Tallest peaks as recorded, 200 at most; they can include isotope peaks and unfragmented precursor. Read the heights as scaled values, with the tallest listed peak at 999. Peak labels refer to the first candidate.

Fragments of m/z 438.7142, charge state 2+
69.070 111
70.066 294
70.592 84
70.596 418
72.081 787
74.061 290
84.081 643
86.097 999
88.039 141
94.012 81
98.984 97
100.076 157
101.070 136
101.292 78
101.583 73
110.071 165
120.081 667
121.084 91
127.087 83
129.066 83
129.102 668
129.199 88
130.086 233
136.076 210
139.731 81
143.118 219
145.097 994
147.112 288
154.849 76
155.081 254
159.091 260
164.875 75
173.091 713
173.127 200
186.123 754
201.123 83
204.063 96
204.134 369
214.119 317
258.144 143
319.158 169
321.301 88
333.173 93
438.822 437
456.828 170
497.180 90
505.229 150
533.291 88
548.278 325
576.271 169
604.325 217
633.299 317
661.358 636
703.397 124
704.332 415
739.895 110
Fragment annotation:
147.112,y1 +K
204.134,y2 +G
319.158,y3 +D
576.271,y5 +AW
633.299,y6 +G
704.332,y7 +A
173.091,b2 +AT
129.102,y1-H2O
130.086,y1-NH3
186.123,y2-H2O
155.081,b2-H2O
145.097,a2
74.061,immonium T
84.081,immonium K-NH3
88.039,immonium D
159.091,immonium W
Peptide: ATAGAWDGK (0.99)
Modified residues: none; Chemical formula: C38H57N11O13; Calculated mass: 875.4137 Da; Backbone bonds with an ion: 6 of 8; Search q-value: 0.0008; From protein: beta-galactosidase (BKM63_11295, A0A1J7BU21); Residues: 501-509; Protein's organism: Flavobacterium johnsoniae; Precursor neutral mass: 875.414 Da; Residues the ladder does not order: A1-T2, A5-W6

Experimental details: Taxonomy: Flavobacterium johnsoniae. Recorded for this sample: strain: CJ1827 (streptomycin-resistant derivative of ATCC 17061); material: cell lysate; medium: Casitone Yeast Extract (CYE); extract: anti-GFP co-immunoprecipitation after DSSO cross-linking. Protease used: trypsin. Acquisition instrument: Q Exactive Plus. Note that fragments of known charge are reported as if singly charged.